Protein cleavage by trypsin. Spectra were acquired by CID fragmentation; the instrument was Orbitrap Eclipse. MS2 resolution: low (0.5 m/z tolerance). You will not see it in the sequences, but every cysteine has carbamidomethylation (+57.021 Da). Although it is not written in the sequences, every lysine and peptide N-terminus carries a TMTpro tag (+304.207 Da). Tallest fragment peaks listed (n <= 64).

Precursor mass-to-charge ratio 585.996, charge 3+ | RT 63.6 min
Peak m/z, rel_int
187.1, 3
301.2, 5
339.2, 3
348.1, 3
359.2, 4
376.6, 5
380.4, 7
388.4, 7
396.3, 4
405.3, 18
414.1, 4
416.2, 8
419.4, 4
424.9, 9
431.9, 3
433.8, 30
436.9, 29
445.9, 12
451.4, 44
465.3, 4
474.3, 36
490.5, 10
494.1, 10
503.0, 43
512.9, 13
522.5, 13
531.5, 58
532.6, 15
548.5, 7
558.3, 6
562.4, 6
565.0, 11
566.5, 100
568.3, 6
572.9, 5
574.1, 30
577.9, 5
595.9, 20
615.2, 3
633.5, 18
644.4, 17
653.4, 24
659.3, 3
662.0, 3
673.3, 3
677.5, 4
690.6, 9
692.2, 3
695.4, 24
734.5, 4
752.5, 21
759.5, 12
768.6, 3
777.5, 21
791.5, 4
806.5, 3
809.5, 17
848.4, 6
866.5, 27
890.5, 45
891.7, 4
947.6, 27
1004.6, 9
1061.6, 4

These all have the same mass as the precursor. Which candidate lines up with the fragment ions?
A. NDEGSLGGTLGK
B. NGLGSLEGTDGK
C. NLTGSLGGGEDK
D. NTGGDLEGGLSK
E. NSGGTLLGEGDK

The answer is NLTGSLGGGEDK, option C. For the b and y ions, the match counts are 2 for A, 2 for B, 21 for C, 2 for D and 10 for E.

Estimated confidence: 0.99
Ion assignments:
| m/z | ion |
|---|---|
| 451.4 | y1 |
| 566.5 | y2 |
| 695.4 | y3 |
| 752.5 | y4 |
| 809.5 | y5 |
| 405.3 | y5 2+ |
| 866.5 | y6 |
| 433.8 | y6 2+ |
| 490.5 | y7 2+ |
| 562.4 | y9 2+ |
| 419.4 | b1 |
| 633.5 | b3 |
| 690.6 | b4 |
| 777.5 | b5 |
| 890.5 | b6 |
| 445.9 | b6 2+ |
| 947.6 | b7 |
| 474.3 | b7 2+ |
| 1004.6 | b8 |
| 503.0 | b8 2+ |
| 1061.6 | b9 |
| 531.5 | b9 2+ |
| 595.9 | b10 2+ |
| 653.4 | b11 2+ |
| 548.5 | y2-H2O |
| 677.5 | y3-H2O |
| 734.5 | y4-H2O |
| 791.5 | y5-H2O |
| 424.9 | y6-H2O 2+ |
| 759.5 | b5-H2O |
| 436.9 | b6-H2O 2+ |
| 465.3 | b7-H2O 2+ |
| 494.1 | b8-H2O 2+ |
| 522.5 | b9-H2O 2+ |
| 644.4 | b11-H2O 2+ |